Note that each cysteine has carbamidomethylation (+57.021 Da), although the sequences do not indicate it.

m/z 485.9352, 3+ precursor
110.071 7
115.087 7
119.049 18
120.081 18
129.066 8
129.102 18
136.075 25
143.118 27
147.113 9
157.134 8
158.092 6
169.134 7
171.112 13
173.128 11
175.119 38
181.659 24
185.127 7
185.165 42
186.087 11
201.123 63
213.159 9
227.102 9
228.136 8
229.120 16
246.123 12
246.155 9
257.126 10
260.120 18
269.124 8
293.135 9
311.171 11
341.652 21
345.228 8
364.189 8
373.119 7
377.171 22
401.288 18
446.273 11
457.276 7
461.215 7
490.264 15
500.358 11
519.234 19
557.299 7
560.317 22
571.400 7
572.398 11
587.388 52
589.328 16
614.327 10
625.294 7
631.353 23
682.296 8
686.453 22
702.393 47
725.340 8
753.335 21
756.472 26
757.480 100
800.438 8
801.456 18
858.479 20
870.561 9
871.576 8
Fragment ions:
y1 +R	175.119
y2 +A	246.155
y3 +V	345.228
y4 +T	446.273
y5 +N	560.317
y6 +A	631.353
y7 +A	702.393
y8 +V	801.456
y9 +G	858.479
b2 +DL	229.120
y1-NH3	158.092
y6-NH3	614.327
a2	201.123
int(GVA)	228.136
int(AGQ)	257.126
Best match: DLAGQLGVAANTVAR
How sure: confident
Next best: none found
PTMs: none
Mass error: -0.3 ppm
Explained intensity: 28%
Bond coverage: 10 of 14
Protein match: HTH-type transcriptional regulator Rv1152 (Rv1152, O06550)
Location: 45-59
Precursor neutral mass: 1454.784 Da
Residues the ladder does not order: D1-L2, A3-L6

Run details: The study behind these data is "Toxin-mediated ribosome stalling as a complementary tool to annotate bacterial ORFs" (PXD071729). Sample: Mycobacterium tuberculosis H37Rv. The digesting enzyme was trypsin. Mass spectrometer: Orbitrap Eclipse.